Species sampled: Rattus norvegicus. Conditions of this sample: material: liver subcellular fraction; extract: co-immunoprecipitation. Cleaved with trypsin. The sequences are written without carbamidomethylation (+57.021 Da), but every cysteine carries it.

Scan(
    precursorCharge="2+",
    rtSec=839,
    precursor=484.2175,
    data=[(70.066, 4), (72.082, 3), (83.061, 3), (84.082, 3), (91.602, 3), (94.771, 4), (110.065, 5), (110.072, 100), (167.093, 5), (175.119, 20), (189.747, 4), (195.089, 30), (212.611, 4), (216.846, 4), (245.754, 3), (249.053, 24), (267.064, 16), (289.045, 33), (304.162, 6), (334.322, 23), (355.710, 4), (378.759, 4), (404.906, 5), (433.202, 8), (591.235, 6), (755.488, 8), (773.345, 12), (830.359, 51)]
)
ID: HGGPADEER [confident, 99%]
PTMs: none
Elemental formula: C38H58N14O16
Calculated mass: 966.4155 Da
Precursor error: +5.1 ppm
Explained intensity: 60%
Bond coverage: 5 of 8
Precursor neutral mass: 966.420 Da
Order not shown by the fragments: G3-D6
Fragment ions: 70.066 = Imm-P, 110.072 = Imm-H, 167.093 = a2, 175.119 = y1, 195.089 = b2, 304.162 = y2, 433.202 = y3, 773.345 = y7, 830.359 = y8